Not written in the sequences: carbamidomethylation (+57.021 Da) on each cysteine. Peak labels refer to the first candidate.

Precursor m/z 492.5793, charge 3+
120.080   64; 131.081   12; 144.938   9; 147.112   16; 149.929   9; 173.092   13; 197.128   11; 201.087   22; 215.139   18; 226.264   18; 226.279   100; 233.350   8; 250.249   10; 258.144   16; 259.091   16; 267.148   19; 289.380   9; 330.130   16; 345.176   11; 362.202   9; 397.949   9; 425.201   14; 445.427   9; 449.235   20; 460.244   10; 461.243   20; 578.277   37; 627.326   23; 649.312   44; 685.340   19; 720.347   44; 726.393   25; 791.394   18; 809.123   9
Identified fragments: y1 (147.112); y3-NH3²⁺ (173.092); a2 (215.139); y2-NH3 (258.144); int AEE (330.130); y3-NH3 (345.176); y3 (362.202); b4-H2O (425.201); y4 (449.235); y5 (578.277); y6 (649.312); b6 (685.340); y7 (720.347); y8 (791.394)
Putative peptide: ELAEELAAAESSQK, 99%
Mods: none; Elemental formula: C61H102N16O26; Calculated monoisotopic mass: 1474.7151 Da; Bonds covered: 7 of 13; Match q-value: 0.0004; From protein: Coenzyme Q-binding protein COQ10 START domain-containing protein (CHLRE_09g400627v5, A0A2K3DEZ2); Protein positions: 246-259; Protein's organism: Chlamydomonas reinhardtii; Neutral mass: 1474.716 Da; Order taken from the database: E1-L6, S12-Q13

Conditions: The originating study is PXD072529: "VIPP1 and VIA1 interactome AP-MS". The study covers Synechocystis sp. PCC 6803 and Chlamydomonas reinhardtii. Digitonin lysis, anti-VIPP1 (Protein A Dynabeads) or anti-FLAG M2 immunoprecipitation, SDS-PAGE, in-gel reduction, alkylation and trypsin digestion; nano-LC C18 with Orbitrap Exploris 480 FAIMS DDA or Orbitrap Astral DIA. Sample conditions: extract: co-immunoprecipitation eluate, in-gel trypsin digest. Proteolysis was carried out with trypsin. Fragmentation used: HCD.